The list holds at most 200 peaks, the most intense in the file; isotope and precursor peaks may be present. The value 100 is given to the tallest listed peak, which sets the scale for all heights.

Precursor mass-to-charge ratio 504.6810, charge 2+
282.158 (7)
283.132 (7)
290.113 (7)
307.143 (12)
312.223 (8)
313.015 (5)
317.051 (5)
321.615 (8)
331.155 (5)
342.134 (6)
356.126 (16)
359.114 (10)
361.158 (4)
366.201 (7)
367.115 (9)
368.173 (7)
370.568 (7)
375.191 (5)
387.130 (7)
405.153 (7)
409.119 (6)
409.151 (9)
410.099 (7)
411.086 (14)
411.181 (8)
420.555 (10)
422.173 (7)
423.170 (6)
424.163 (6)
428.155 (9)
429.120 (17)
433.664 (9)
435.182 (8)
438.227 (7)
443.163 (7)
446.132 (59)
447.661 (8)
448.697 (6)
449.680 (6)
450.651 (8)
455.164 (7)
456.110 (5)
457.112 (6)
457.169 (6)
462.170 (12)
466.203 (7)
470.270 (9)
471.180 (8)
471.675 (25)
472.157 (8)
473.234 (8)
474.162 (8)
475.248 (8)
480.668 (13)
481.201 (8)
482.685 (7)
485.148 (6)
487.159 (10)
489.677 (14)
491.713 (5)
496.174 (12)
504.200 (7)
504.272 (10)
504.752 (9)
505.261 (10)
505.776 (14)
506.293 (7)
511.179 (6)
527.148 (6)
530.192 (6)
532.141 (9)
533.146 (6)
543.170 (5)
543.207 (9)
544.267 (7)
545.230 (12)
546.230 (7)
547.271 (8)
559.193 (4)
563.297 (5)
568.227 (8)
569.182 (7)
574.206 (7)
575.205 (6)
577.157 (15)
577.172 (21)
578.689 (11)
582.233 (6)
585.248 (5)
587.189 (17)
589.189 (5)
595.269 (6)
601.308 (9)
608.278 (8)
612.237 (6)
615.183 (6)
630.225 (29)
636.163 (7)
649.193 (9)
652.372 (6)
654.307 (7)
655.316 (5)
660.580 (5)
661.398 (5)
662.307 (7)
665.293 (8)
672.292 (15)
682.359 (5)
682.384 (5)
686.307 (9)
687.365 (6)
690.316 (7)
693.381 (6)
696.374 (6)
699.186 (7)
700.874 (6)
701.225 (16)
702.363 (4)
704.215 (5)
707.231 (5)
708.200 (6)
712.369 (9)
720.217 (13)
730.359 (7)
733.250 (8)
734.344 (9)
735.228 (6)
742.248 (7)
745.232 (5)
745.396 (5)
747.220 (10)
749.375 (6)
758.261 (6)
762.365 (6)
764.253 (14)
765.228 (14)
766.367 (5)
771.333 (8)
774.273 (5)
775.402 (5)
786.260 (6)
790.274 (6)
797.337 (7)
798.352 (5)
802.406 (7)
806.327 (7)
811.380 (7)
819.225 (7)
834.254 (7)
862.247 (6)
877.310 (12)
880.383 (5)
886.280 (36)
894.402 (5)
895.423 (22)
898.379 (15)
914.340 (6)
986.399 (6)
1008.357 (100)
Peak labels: 307.143 y(2)+ +C(cam)K | 446.132 y(3)+ +D(al) | 577.172 y(4)+ +M | 708.200 y(5)+ +M | 765.228 y(6)+ +G | 862.247 b(8)+ | 290.113 y(2)-NH3+ | 747.220 y(6)-H2O+ | 545.230 b(6)-H2O+ | 834.254 a(8)+ | 496.174 prec-NH3++ | 1008.357 prec+ | 546.230 b(6)-H2O+ M+1
Proposed peptide: SGVGMMDC(cam)K with an aluminium ion in place of three protons (+23.958 Da); the site is not settled (0.40); something else (0.60)
Precursor neutral mass: 1007.347 Da

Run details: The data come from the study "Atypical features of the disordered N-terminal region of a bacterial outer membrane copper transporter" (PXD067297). Species: Caulobacter vibrioides NA1000. Experimental condition: strain: NA1000; medium: PYE. Enzyme used for proteolysis: trypsin. The instrument used was timsTOF Pro.